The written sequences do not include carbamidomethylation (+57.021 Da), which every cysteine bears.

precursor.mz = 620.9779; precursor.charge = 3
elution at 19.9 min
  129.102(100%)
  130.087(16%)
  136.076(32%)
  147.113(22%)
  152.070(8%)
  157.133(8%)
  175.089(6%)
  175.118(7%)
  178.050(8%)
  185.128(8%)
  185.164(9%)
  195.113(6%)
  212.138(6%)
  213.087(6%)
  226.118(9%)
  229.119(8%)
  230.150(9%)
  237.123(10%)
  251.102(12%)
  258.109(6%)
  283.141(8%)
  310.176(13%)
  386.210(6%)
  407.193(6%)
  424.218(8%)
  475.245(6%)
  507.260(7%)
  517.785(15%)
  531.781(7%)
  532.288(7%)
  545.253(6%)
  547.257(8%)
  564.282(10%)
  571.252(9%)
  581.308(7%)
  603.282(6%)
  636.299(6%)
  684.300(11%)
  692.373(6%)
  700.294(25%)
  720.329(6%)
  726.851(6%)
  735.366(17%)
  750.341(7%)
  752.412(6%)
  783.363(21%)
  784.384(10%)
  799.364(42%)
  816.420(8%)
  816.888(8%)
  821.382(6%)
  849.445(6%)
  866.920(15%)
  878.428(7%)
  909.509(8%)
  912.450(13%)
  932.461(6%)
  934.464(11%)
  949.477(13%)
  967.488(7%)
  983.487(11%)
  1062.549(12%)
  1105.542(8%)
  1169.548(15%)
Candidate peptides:
1. KTYGNKGEAIVEM[+15.9949]NYK - 99%
Mass error: +1.7 ppm
Intensity explained: 65%
Cleavages seen: 12 of 15
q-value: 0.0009
Protein: Pyruvate:ferredoxin oxidoreductase (nifJ, E6MEU9)
Taxon: Pseudoramibacter alactolyticus
Neutral mass: 1859.912 Da
Interpreted peaks:
129.102 y(1)-H2O
130.087 y(1)-NH3
136.076 imm(Y)
147.113 y(1)
157.133 AI-CO internal
185.128 AI internal
212.138 b(2)-H2O
229.119 VE internal
230.150 b(2)
258.109 GEA internal
310.176 y(2)
407.193 y(3)-NH3
424.218 y(3)
475.245 b(9)++
507.260 y(4)-CH4SO
531.781 b(10)++
547.257 b(5)-NH3
564.282 b(5)
571.252 y(4)
581.308 b(11)++
636.299 y(5)-CH4SO
692.373 b(6)
700.294 y(5)
735.366 y(6)-CH4SO
799.364 y(6)
866.920 y(15)++
878.428 b(8)
912.450 y(7)
932.461 b(9)-NH3
949.477 b(9)
983.487 y(8)
1062.549 b(10)
1169.548 y(10)

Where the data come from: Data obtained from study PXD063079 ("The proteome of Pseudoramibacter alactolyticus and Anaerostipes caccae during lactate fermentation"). The study covers Anaerostipes caccae and Pseudoramibacter alactolyticus. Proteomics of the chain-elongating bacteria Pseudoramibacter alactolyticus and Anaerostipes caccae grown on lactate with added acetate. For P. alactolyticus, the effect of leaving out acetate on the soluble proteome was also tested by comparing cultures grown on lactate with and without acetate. Sample conditions: material: cells; time: mid-exponential phase. Cleavage enzyme: trypsin. The instrument in this experiment was Q Exactive; ions were fragmented by HCD.